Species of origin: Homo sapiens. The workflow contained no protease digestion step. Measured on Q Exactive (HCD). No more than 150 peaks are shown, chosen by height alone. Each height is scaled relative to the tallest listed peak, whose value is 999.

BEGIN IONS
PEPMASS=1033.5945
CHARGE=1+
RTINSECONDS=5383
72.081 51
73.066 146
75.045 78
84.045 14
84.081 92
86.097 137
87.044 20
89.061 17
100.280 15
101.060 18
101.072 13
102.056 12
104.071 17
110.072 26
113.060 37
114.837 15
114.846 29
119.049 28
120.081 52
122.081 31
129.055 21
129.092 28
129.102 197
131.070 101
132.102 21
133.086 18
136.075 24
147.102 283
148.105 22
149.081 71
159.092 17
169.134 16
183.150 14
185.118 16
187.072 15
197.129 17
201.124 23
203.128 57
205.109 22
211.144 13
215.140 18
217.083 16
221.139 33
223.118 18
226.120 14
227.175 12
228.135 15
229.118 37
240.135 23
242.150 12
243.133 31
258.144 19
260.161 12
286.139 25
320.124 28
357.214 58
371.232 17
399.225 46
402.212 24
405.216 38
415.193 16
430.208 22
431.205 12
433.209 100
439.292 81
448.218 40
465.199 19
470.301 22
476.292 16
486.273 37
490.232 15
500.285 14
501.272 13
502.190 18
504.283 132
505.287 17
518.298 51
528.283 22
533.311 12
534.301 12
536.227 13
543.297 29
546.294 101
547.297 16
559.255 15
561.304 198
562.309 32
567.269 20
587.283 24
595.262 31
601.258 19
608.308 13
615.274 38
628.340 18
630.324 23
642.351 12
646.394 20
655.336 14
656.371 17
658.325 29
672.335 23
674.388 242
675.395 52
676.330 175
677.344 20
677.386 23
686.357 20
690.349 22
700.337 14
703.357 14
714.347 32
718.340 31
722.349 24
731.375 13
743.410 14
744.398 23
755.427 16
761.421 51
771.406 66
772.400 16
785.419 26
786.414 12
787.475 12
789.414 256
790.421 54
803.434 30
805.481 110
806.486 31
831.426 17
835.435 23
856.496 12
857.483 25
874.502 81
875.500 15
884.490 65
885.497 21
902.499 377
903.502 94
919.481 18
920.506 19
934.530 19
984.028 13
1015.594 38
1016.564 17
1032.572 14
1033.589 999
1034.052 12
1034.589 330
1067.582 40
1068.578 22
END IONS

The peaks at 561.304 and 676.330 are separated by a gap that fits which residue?
Gap of 115.026 observed, consistent with residue mass 115.027 for aspartate (D).

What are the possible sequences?
1) VEKFGDLIL: high

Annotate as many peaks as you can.
immonium V 72.081, immonium E-H2O 84.045, immonium K-NH3 84.081, immonium L/I 86.097, immonium E 102.056, immonium F 120.081, y1 132.102, a2 201.124, y2-H2O 227.175, b2 229.118, int. GDL 286.139, int. FGD 320.124, b3 357.214, int. GDLI 399.225, int. EKF 405.216, int. FGDL 433.209, int. KFGD 448.218, b4-H2O 486.273, b4 504.283, b4 M+1 505.287, a5 533.311, b5-H2O 543.297, b5 561.304, b5 M+1 562.309, b6-H2O 658.325, b6 676.330, y6 677.386, a7 761.421, b7-H2O 771.406, y7-H2O 787.475, b7 789.414, b7 M+1 790.421, y7 805.481, y7 M+1 806.486, a8 874.502, a8 M+1 875.500, b8-H2O 884.490, b8-H2O M+1 885.497, b8 902.499, b8 M+1 903.502, y8 934.530, p-NH3 1016.564, p 1033.589, p M+1 1034.589

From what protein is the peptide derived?
Pre-mRNA-processing-splicing factor 8 (PRPF8, Q6P2Q9), residues 1899 to 1907.

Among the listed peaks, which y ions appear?
y1, y6, y7 and y8.

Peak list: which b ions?
b2, b3, b4, b5, b6, b7 and b8.

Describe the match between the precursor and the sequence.
Theoretical m/z = 1033.5928, thus error = +1.6 ppm.